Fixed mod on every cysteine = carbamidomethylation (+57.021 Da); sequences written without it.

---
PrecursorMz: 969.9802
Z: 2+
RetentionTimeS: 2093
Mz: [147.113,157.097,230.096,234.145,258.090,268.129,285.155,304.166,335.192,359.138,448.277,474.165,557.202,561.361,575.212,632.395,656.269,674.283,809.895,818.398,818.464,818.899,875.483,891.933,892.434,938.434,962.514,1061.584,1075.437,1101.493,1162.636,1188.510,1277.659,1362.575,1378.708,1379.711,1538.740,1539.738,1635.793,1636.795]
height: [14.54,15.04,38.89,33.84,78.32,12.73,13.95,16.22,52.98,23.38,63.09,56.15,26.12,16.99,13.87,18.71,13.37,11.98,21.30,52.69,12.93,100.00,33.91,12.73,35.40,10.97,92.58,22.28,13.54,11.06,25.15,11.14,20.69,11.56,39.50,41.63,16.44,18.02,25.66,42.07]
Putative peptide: GVFPCTDTVSGGEAILTSK (0.99)
Elemental formula: C83H135N21O30S
Calculated monoisotopic mass: 1937.9404 Da
Cleavages seen: 16 of 18
Precursor neutral mass: 1937.946 Da
Order taken from the database: G1-V2, G12-E13
Interpreted peaks: 147.11 = y1; 234.15 = y2; 335.19 = y3; 448.28 = y4; 561.36 = y5; 632.40 = y6; 818.46 = y8; 875.48 = y9; 962.51 = y10; 1061.58 = y11; 1162.64 = y12; 1277.66 = y13; 1378.71 = y14; 1538.74 = y15; 1635.79 = y16; 818.40 = y16++; 891.93 = y17++; 157.10 = b2; 304.17 = b3; 230.10 = int PC-CO; 258.09 = int PC; 359.14 = int PCT; 474.17 = int PCTD; 575.21 = int PCTDT; 674.28 = int PCTDTV; 818.90 = y16++ isotope; 1379.71 = y14 isotope; 1539.74 = y15 isotope; 1636.80 = y16 isotope

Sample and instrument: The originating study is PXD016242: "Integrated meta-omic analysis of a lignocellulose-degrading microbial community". Sample conditions: organism: SEM1b microbial consortium (Ruminiclostridium thermocellum, Coprothermobacter proteolyticus, Methanothermobacter thermautotrophicus and others); material: cells from culture; medium: spruce cellulose medium; time: 13 h. Protein cleavage by trypsin. Acquisition: HCD on Q Exactive.